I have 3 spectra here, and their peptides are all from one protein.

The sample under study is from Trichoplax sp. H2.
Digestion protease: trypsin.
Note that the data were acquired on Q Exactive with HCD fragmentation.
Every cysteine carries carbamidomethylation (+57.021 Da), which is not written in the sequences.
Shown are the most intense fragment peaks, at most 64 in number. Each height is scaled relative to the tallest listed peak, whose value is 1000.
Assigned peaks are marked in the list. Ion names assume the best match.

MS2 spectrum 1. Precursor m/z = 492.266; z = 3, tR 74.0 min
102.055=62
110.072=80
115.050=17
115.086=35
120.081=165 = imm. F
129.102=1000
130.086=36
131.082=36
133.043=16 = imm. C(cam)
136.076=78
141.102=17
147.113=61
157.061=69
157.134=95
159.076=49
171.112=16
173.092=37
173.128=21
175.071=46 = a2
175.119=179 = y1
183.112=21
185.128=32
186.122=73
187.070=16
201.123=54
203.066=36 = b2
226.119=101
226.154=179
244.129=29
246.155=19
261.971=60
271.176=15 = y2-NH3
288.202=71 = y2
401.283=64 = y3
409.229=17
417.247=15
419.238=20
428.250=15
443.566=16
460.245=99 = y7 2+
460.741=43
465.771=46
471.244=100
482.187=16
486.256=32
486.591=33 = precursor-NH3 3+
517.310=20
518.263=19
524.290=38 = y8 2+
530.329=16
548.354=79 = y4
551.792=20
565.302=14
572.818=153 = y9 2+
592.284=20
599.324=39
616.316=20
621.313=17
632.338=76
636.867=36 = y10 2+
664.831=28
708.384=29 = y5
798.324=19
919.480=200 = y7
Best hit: SDKPKPNCFIIR [99%]

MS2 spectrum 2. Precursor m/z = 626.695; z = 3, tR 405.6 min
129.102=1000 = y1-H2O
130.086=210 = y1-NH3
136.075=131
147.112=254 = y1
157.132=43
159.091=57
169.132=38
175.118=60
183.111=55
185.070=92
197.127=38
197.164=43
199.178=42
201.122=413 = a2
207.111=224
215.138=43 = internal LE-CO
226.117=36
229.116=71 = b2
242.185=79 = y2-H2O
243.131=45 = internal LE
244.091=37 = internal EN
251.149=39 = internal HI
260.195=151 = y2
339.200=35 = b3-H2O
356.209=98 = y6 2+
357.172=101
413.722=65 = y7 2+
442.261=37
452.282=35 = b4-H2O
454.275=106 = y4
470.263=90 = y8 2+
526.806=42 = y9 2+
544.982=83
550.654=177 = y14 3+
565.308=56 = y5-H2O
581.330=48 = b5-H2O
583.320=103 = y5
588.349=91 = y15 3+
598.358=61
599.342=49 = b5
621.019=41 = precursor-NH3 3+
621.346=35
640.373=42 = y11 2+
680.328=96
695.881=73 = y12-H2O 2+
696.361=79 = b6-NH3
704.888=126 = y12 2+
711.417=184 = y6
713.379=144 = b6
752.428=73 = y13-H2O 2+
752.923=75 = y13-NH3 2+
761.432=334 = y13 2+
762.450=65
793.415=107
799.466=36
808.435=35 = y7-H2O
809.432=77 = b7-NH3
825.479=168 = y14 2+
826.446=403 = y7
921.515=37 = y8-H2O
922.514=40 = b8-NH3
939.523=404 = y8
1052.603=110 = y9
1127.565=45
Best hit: DLKLENLLLDKEGHIK [99%]

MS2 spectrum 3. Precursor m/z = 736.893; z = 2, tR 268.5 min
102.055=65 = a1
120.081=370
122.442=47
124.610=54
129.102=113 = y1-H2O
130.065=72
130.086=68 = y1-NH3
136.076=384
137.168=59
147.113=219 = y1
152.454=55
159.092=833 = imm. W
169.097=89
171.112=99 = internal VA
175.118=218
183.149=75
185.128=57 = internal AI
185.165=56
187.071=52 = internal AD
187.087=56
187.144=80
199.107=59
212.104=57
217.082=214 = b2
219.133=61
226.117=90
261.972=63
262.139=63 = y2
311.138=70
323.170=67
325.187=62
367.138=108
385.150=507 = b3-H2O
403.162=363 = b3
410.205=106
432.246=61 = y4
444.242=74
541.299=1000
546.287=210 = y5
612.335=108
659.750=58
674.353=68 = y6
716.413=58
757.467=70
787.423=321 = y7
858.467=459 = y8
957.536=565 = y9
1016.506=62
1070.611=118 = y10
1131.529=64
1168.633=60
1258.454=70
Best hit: ESWIVAIQNVADK [99%]

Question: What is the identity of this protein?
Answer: non-specific serine/threonine protein kinase (TRIADDRAFT_51134, B3SCA2, Trichoplax adhaerens).

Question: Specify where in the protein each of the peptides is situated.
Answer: SDKPKPNCFIIR (60-71), ESWIVAIQNVADK (92-104), DLKLENLLLDKEGHIK (280-295).

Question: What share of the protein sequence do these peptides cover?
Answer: Residue count: 41 covered of 489 total (8%).